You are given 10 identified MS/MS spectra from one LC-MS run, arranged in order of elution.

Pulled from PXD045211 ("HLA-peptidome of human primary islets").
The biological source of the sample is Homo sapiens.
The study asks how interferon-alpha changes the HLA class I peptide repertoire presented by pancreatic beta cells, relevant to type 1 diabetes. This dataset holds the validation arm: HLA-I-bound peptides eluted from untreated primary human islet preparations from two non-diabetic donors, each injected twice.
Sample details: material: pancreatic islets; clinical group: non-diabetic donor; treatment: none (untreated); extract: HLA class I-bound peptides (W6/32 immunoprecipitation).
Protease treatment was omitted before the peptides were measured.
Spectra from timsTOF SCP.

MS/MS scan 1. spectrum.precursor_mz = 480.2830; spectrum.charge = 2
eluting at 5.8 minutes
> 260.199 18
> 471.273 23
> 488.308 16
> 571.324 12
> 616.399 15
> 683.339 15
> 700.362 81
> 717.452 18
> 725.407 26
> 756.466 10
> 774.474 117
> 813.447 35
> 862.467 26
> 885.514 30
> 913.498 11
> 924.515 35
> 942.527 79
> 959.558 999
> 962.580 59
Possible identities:
* GQGTKVEIK (high)
Mods: none | Intensity explained: 86% | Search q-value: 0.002 | From protein: Immunoglobulin kappa joining 1 (IGKJ1, A0A0A0MT89) | Measured neutral mass: 958.551 Da
Marked peaks: 260.199 = y2, 471.273 = p-H2O++, 488.308 = y4, 571.324 = b6, 616.399 = y5, 683.339 = b7-NH3, 700.362 = b7, 717.452 = y6, 756.466 = y7-H2O, 774.474 = y7, 813.447 = b8, 885.514 = y8-NH3, 959.558 = p

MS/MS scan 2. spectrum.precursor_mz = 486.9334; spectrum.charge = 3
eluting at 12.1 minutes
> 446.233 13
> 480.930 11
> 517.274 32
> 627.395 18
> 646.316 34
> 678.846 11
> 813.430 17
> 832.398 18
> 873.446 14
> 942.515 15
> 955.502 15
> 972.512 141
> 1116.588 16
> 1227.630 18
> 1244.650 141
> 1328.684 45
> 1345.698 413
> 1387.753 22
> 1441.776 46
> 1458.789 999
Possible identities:
* ITQRKWEAAREA (high)
Mods: none | Intensity explained: 87% | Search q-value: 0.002 | From protein: HLA class I histocompatibility antigen, B alpha chain (HLA-B, P01889) | Measured neutral mass: 1457.778 Da
Marked peaks: 446.233 = y4, 480.930 = p-H2O+++, 517.274 = y5, 627.395 = b5, 646.316 = y6, 832.398 = y7, 942.515 = b7, 1116.588 = y9, 1227.630 = y10-NH3, 1244.650 = y10, 1328.684 = y11-NH3, 1345.698 = y11, 1458.789 = p

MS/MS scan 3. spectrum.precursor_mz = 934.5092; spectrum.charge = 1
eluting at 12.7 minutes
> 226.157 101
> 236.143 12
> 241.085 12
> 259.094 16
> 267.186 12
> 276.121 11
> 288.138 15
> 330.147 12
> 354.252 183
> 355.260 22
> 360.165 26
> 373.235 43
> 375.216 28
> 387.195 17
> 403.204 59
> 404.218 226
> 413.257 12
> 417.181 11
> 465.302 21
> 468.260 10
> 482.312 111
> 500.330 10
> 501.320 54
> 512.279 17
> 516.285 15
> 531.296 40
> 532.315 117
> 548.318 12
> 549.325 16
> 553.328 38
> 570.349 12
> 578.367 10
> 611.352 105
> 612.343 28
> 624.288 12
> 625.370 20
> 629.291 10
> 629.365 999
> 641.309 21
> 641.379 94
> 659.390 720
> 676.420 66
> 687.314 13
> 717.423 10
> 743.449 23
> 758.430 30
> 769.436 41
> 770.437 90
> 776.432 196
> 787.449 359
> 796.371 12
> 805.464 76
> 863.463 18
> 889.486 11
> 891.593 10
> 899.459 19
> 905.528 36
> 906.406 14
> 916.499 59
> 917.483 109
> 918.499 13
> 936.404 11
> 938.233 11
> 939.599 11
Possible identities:
* ASFPKKQE (high)
Mods: none | Intensity explained: 83% | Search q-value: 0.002 | From protein: Cytochrome c oxidase subunit 7A2, mitochondrial (COX7A2, P14406) | Measured neutral mass: 933.502 Da
Marked peaks: 226.157 = int. PK, 276.121 = y2, 354.252 = int. PKK, 355.260 = int. PKK iso1, 403.204 = b4, 404.218 = y3, 482.312 = int. PKKQ, 501.320 = int. FPKK, 531.296 = b5, 532.315 = y4, 611.352 = y5-H2O, 612.343 = y5-NH3, 629.365 = y5, 641.379 = b6-H2O, 659.390 = b6, 758.430 = y6-H2O, 769.436 = b7-H2O, 770.437 = b7-NH3, 776.432 = y6, 787.449 = b7, 863.463 = y7, 916.499 = p-H2O, 917.483 = p-NH3, 918.499 = p-NH3 iso1

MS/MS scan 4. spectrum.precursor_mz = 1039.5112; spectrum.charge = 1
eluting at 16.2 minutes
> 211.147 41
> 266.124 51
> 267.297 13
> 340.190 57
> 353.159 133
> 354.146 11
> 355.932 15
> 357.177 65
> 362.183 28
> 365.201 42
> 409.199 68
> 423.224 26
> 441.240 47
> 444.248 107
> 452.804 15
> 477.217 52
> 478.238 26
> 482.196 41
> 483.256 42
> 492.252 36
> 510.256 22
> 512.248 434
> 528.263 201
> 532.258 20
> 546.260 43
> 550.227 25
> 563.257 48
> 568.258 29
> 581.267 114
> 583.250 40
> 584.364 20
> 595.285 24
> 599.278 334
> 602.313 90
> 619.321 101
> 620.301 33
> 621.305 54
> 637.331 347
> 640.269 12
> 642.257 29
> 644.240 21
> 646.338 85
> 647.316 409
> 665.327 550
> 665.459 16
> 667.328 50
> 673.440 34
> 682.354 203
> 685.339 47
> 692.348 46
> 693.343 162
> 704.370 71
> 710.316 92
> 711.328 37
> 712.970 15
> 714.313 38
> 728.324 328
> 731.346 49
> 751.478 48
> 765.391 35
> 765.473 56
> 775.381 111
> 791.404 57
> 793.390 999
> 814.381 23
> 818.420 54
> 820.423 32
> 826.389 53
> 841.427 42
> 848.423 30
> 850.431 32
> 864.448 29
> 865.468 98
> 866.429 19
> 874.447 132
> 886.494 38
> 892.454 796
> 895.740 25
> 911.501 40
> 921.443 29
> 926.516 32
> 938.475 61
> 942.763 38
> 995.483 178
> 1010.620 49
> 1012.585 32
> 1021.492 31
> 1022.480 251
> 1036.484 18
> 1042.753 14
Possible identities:
* TPIESHQVE (high)
Mods: none | Intensity explained: 68% | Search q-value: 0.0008 | From protein: Islet amyloid polypeptide (IAPP, P10997) | Measured neutral mass: 1038.504 Da
Marked peaks: 211.147 = int. PI, 266.124 = int. HQ, 340.190 = int. PIE, 353.159 = int. SHQ, 354.146 = int. ESH, 357.177 = y3-H2O, 423.224 = b4-H2O, 441.240 = b4, 482.196 = int. ESHQ, 510.256 = b5-H2O, 512.248 = y4, 528.263 = b5, 581.267 = y5-H2O, 599.278 = y5, 637.331 = a6, 647.316 = b6-H2O, 665.327 = b6, 692.348 = int. PIESHQ, 710.316 = y6-H2O, 711.328 = y6-H2O iso1, 728.324 = y6, 765.391 = a7, 775.381 = b7-H2O, 793.390 = b7, 841.427 = y7, 874.447 = b8-H2O, 892.454 = b8, 921.443 = y8-NH3, 938.475 = y8, 1021.492 = p-H2O, 1022.480 = p-NH3

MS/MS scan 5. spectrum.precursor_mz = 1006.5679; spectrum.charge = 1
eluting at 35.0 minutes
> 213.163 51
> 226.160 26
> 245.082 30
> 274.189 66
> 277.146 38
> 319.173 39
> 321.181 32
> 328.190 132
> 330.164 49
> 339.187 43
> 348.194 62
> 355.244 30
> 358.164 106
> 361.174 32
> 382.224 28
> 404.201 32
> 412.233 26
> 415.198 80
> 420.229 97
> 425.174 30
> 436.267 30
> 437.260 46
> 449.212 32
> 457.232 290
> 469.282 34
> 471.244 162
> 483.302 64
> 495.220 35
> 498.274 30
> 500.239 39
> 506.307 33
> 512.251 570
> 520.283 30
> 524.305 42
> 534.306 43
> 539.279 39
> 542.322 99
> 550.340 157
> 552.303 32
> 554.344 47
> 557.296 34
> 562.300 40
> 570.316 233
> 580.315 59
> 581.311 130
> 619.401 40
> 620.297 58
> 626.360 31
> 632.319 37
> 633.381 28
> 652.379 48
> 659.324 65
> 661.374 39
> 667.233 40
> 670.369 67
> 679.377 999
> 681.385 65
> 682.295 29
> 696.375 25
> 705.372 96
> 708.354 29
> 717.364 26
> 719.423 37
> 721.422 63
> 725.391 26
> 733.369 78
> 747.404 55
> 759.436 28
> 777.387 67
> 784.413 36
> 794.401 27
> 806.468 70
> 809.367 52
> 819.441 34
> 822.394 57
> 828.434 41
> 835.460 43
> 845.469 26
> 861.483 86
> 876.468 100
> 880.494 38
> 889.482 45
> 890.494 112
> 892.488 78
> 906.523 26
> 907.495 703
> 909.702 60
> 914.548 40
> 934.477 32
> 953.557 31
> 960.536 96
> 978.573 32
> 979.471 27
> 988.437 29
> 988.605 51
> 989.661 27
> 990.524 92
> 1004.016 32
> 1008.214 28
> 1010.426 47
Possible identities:
* VLDELYRV (fairly high)
* VIDEIYRV (very low)
The sequence fits with Ile and with Leu.
Mods: none | Intensity explained: 46% | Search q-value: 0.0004 | Measured neutral mass: 1005.561 Da
Marked peaks (top candidate): 213.163 = b2, 245.082 = int. DE, 274.189 = y2, 328.190 = b3, 358.164 = int. LDE, 437.260 = y3, 457.232 = b4, 471.244 = int. LDEL, 542.322 = a5, 550.340 = y4, 552.303 = b5-H2O, 562.300 = int. ELYR, 570.316 = b5, 661.374 = y5-H2O, 679.377 = y5, 733.369 = b6, 777.387 = y6-NH3, 794.401 = y6, 861.483 = a7, 889.482 = b7, 907.495 = y7

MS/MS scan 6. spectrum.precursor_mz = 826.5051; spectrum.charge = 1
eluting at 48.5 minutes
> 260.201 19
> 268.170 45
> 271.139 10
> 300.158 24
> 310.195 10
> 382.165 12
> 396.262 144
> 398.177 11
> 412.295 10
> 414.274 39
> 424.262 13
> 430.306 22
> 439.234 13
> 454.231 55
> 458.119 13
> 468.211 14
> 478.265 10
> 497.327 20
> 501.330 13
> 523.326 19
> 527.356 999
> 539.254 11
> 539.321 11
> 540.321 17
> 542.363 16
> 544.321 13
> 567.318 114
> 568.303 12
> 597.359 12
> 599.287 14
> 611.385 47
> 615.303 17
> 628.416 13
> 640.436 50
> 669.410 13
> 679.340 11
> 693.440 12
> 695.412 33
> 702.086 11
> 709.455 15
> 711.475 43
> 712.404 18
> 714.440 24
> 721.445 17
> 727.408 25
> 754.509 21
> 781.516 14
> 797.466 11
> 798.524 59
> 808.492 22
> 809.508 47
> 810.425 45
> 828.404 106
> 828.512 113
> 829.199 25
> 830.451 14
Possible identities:
* DAIPGLKI (high)
Mods: none | Intensity explained: 62% | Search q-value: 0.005 | From protein: TBC1 domain family member 15 (TBC1D15, Q8TC07) | Measured neutral mass: 825.498 Da
Marked peaks: 260.201 = y2, 268.170 = int. IPG, 300.158 = b3, 396.262 = int. PGLK, 412.295 = y4-H2O, 430.306 = y4, 454.231 = b5, 527.356 = y5, 539.321 = a6, 567.318 = b6, 640.436 = y6, 695.412 = b7, 711.475 = y7, 808.492 = p-H2O

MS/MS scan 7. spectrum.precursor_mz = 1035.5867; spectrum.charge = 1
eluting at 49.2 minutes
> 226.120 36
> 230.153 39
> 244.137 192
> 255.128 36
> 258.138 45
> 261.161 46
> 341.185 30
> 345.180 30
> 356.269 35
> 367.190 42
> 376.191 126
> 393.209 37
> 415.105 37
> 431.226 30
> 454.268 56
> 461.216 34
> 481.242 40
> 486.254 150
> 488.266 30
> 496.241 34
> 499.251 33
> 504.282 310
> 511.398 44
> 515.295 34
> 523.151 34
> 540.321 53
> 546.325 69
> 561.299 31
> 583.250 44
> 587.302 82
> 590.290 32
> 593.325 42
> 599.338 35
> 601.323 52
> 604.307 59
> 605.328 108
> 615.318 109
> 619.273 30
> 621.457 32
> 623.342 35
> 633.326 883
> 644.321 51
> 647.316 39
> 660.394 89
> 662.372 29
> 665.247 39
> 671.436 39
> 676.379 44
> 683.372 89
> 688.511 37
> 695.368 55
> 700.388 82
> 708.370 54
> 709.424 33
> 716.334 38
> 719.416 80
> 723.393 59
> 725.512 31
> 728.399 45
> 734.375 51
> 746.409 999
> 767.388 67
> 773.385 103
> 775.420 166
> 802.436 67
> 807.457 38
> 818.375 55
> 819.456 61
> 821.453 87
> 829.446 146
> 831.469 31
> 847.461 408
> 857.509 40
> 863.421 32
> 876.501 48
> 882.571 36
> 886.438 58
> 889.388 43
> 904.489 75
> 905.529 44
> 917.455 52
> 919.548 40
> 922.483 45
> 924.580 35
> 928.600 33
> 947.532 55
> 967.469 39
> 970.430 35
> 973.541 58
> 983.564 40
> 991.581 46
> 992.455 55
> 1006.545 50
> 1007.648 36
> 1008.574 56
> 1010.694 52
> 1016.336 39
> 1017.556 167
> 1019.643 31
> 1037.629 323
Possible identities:
* FLDKELTGL (high)
Mods: none | Intensity explained: 48% | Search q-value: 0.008 | From protein: 3-hydroxy-3-methylglutaryl-coenzyme A reductase (HMGCR, P04035) | Measured neutral mass: 1034.579 Da
Marked peaks: 261.161 = b2, 376.191 = b3, 486.254 = int. LDKE, 504.282 = b4, 605.328 = a5, 615.318 = b5-H2O, 633.326 = b5, 660.394 = y6, 728.399 = b6-H2O, 746.409 = b6, 775.420 = y7, 819.456 = a7, 829.446 = b7-H2O, 847.461 = b7, 904.489 = b8, 1017.556 = p-H2O

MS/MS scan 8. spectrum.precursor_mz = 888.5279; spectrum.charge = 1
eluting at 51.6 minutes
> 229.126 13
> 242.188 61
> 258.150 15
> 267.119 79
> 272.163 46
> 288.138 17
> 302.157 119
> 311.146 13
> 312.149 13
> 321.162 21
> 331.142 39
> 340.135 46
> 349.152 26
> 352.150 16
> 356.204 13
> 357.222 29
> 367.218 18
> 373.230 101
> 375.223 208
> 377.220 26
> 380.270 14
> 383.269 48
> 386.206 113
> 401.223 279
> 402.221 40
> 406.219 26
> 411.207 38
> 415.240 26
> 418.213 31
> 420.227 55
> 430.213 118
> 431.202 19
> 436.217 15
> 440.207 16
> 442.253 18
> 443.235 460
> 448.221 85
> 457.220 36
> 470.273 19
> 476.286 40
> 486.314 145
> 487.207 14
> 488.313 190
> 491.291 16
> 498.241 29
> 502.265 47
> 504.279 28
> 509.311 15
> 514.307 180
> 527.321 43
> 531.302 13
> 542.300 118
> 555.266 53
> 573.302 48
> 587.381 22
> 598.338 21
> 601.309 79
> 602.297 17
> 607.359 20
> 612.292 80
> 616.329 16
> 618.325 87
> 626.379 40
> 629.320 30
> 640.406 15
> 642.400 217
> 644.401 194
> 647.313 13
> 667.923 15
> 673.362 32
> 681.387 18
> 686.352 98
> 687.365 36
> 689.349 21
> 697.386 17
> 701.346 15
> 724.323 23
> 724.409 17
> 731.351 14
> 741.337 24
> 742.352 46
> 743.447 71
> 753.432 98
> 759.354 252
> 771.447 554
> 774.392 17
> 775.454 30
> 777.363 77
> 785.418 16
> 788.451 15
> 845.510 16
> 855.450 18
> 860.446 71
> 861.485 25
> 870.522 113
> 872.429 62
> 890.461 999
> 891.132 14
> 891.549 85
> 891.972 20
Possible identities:
* LMGVLKEV (high)
Mods: none | Intensity explained: 37% | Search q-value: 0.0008 | From protein: ATP-dependent RNA helicase DHX15 (DHX15, O43143) | Measured neutral mass: 887.521 Da
Marked peaks: 288.138 = int. MGV, 302.157 = b3, 373.230 = a4, 375.223 = y3, 401.223 = b4, 402.221 = b4 iso1, 486.314 = a5, 488.313 = y4, 514.307 = b5, 587.381 = y5, 626.379 = y6-H2O, 642.400 = b6, 644.401 = y6, 743.447 = a7, 753.432 = b7-H2O, 771.447 = b7, 775.454 = y7, 870.522 = p-H2O

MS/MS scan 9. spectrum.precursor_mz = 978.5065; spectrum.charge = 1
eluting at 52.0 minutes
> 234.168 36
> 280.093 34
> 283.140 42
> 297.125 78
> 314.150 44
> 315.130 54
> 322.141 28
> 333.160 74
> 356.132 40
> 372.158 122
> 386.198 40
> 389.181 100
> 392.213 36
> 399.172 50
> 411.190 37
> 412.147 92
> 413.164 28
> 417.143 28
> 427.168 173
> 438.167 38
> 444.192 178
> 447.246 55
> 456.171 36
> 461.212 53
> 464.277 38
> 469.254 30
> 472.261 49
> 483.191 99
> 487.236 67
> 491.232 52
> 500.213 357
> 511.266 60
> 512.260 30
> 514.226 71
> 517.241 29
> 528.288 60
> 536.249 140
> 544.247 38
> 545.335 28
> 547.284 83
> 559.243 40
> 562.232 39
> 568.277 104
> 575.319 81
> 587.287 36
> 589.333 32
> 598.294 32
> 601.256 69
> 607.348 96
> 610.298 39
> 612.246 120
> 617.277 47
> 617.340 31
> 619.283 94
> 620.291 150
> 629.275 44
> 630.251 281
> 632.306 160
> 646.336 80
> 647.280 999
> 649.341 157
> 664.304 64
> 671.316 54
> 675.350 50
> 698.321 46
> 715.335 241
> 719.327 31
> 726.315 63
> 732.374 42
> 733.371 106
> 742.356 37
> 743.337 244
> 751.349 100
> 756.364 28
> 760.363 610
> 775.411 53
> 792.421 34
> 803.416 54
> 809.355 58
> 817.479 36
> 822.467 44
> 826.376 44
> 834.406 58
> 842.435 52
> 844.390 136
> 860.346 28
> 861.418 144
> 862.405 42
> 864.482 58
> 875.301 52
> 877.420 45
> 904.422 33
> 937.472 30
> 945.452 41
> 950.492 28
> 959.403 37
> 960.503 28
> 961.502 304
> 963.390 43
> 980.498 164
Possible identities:
* DAQGQFLTV (high)
Mods: none | Intensity explained: 41% | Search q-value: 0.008 | From protein: Serine-protein kinase ATM (ATM, Q13315) | Measured neutral mass: 977.499 Da
Marked peaks: 314.150 = int. QGQ, 315.130 = b3, 333.160 = int. GQF, 372.158 = b4, 461.212 = int. QGQF, 483.191 = b5-NH3, 500.213 = b5, 589.333 = y5-H2O, 607.348 = y5, 619.283 = a6, 629.275 = b6-H2O, 630.251 = b6-NH3, 647.280 = b6, 732.374 = a7, 742.356 = b7-H2O, 743.337 = b7-NH3, 760.363 = b7, 775.411 = y7-NH3, 792.421 = y7, 844.390 = b8-NH3, 861.418 = b8

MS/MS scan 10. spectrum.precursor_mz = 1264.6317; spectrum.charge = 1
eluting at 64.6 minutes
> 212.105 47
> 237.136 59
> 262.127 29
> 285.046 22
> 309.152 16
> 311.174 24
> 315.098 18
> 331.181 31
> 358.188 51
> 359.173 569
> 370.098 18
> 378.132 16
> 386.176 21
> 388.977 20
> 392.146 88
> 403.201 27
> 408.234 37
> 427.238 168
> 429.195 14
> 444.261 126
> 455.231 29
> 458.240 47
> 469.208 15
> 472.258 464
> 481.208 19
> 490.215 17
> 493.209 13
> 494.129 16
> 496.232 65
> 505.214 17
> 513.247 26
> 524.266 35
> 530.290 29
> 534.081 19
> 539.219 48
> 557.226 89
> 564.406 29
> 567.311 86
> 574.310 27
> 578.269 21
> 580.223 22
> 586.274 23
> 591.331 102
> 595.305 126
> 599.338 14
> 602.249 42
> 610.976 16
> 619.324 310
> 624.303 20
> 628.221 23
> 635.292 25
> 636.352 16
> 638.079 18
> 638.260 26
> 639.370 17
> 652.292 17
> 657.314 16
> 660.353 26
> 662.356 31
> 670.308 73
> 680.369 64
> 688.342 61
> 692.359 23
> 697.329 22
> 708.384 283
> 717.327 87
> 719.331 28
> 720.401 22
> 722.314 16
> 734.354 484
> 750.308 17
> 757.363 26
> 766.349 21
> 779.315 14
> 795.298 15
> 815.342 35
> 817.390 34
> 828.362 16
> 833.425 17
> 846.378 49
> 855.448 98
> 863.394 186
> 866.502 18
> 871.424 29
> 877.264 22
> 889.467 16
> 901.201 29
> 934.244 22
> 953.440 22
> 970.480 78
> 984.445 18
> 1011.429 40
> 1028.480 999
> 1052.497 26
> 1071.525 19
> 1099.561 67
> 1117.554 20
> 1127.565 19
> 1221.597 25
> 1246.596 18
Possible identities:
* HVPNFIFDEF (fairly high)
Mods: none | Intensity explained: 63% | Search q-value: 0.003 | From protein: WASH complex subunit 5 (WASHC5, Q12768) | Measured neutral mass: 1263.624 Da
Marked peaks: 237.136 = b2, 311.174 = int. VPN, 359.173 = int. PNF, 392.146 = y3-H2O, 408.234 = int. FIF, 458.240 = int. VPNF, 472.258 = int. PNFI, 539.219 = y4-H2O, 557.226 = y4, 567.311 = a5, 578.269 = b5-NH3, 595.305 = b5, 619.324 = int. PNFIF, 652.292 = y5-H2O, 670.308 = y5, 708.384 = b6, 734.354 = int. PNFIFD, 817.390 = y6, 855.448 = b7, 953.440 = b8-NH3, 970.480 = b8, 1011.429 = y8-NH3, 1028.480 = y8, 1127.565 = y9, 1246.596 = p-H2O